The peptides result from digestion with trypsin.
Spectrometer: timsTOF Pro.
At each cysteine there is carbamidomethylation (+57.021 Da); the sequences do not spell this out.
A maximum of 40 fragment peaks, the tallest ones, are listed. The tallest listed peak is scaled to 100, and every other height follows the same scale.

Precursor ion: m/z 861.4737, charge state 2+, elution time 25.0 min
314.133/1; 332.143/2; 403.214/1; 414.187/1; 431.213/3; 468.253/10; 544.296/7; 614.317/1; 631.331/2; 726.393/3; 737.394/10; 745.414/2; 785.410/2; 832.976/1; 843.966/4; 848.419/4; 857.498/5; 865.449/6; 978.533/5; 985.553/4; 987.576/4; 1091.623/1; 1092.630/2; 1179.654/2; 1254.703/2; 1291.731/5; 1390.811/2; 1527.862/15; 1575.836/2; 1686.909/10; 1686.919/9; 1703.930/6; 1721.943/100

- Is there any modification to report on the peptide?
  No, there is none to report.

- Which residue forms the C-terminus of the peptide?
  Residue: lysine (K).

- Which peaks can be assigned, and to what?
  468.253	y4
737.394	y7
865.449	y8
978.533	y9
1091.623	y10
1291.731	y12
1390.811	y13
1527.862	y14
832.976	y15++
332.143	b3
431.213	b4
544.296	b5
631.331	b6
857.498	b8
985.553	b9
1254.703	b12
1575.836	b15
848.419	y8-NH3
314.133	b3-H2O
726.393	b7-H2O
1721.943	precursor

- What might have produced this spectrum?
  GHHVLSLIQPTAPHSK
Chance of being right: 99%

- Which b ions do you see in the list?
  b3, b4, b5, b6, b8, b9, b12 and b15.

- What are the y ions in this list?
  y4, y7, y8, y9, y10, y12, y13, y14 and y15.

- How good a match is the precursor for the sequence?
  Taking 861.4759 as the calculated m/z, the error equals -2.6 ppm.